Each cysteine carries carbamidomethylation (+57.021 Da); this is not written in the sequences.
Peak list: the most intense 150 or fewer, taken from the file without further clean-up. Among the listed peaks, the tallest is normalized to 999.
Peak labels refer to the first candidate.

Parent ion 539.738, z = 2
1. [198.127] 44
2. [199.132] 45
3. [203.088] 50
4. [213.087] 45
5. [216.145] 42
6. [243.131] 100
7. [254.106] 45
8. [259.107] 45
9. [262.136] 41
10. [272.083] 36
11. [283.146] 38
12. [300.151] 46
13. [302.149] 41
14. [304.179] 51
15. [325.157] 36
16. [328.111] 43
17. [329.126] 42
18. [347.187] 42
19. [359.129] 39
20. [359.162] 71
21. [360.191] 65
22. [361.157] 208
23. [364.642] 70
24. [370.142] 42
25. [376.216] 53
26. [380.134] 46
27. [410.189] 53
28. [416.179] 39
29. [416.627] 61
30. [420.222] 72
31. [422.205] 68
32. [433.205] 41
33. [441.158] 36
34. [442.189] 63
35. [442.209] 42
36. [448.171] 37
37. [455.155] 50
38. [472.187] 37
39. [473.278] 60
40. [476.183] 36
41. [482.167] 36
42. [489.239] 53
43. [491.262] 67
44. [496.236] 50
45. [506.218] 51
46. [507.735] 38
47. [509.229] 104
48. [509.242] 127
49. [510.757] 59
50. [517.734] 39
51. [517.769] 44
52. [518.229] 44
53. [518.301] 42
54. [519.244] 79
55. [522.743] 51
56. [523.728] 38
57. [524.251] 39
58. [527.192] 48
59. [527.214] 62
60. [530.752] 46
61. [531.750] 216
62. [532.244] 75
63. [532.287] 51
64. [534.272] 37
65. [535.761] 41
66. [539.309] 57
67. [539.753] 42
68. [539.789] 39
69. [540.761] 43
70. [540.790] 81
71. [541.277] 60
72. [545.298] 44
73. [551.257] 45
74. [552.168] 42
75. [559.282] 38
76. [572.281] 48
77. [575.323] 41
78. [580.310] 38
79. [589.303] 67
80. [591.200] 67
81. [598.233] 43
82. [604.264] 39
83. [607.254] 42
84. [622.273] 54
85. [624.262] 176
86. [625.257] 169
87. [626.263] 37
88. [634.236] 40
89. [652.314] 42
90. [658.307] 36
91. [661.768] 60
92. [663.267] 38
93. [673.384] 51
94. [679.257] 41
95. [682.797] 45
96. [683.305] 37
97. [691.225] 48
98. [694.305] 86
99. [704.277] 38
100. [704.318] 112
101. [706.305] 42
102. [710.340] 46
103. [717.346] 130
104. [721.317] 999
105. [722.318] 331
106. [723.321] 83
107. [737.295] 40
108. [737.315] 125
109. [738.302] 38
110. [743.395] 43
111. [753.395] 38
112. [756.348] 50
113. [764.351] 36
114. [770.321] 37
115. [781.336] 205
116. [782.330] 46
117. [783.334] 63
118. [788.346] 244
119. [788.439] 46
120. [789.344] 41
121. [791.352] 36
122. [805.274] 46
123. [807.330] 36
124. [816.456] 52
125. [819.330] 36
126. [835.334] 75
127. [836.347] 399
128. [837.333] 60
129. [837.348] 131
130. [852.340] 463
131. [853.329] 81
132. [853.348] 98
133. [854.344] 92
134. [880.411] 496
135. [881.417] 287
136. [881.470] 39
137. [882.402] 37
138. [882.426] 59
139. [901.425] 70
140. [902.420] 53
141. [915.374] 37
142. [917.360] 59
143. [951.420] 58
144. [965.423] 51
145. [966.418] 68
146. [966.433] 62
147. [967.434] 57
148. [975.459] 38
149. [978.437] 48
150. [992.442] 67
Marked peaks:
b2	243.131
internal-DPD	328.111
y7^2	361.157
y4	422.205
y5	509.242
y6	624.262
y7-17	704.277
y7	721.317
y7+i	722.318
y7+2i	723.321
y8-17	819.330
y8	836.347
y8+i	837.348
Suggested sequence: ELDPDSSMGK
Certainty: 99%
Modified residues: none; Calculated monoisotopic mass: 1077.4648 Da; Intensity explained: 24%; Cleavages seen: 5 of 9; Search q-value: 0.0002
Likely also present: AQYEDIANR, charge 2, m/z 540.26; its peaks: y4 473.278, y6 717.346, b7 791.352, y7 880.411

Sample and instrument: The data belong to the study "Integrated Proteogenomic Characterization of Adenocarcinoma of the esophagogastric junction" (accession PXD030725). The biological material was derived from Homo sapiens. Experimental condition: material: esophagogastric junction tissue. The proteins had been digested by trypsin. Instrument = autoflex.